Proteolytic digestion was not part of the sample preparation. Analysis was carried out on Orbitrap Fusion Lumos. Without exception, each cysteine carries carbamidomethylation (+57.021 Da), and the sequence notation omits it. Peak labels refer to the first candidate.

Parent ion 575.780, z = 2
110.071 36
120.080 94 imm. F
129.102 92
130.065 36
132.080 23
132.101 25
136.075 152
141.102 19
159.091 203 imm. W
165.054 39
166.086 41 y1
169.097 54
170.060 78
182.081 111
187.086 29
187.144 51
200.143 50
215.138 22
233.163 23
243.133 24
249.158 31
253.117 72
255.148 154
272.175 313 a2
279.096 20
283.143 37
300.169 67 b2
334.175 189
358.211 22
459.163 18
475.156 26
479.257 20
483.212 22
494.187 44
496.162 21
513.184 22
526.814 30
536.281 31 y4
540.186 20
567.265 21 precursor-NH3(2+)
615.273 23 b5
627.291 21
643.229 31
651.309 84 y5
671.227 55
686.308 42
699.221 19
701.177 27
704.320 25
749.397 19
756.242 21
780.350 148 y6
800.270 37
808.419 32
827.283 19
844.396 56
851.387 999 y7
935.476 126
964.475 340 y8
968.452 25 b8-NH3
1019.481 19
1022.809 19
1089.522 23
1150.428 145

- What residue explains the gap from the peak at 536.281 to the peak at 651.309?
  gap=115.028; residue=aspartate (D); residue mass=115.027

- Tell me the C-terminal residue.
  Phenylalanine (F).

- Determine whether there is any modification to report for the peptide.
  No, none.

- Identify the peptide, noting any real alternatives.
  WLAEDRVDF
Conf.: 0.99
Not ruled out: none